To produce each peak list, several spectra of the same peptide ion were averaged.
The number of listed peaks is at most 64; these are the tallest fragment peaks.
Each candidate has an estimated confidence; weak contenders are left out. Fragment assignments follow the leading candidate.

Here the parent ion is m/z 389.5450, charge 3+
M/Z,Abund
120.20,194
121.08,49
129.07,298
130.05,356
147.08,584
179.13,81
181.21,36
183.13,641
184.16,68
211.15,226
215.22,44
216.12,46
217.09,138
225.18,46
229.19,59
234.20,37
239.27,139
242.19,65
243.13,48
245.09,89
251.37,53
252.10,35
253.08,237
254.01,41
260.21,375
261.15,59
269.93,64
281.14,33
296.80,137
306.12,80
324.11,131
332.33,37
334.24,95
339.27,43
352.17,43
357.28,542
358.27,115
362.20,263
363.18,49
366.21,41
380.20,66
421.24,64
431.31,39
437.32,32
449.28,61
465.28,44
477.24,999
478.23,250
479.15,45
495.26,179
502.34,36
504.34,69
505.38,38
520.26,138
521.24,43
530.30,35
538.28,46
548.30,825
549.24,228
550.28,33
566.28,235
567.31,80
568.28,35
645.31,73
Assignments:
m/z 477.24: b4-H2O
m/z 548.30: b5-H2O
m/z 147.08: y1
m/z 357.28: y3
m/z 260.21: y2
m/z 129.07: y1-H2O
m/z 362.20: b3-H2O
m/z 478.23: b4-H2O M+1
m/z 566.28: b5
m/z 549.24: b5-H2O M+1
m/z 120.20: imm(F)
m/z 495.26: b4
m/z 358.27: y3 M+1
m/z 179.13: y3 2+
m/z 567.31: b5 M+1
m/z 645.31: b6-H2O
m/z 504.34: y4
m/z 380.20: b3
m/z 242.19: y2-H2O
m/z 363.18: b3-H2O M+1
m/z 225.18: b2-H2O
m/z 339.27: y3-H2O
Best candidate: EIHDAPFPLK
Est. probability: 99%
Next best: -
Formula: C55H83N13O15 | Intensity explained: 60% | Bond coverage: 7 of 9 | Residues the ladder does not order: E1-H3

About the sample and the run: The sample was obtained from Zea mays. The experiment used HCD for fragmentation. Low-resolution MS/MS; allow 0.5 m/z on fragment masses.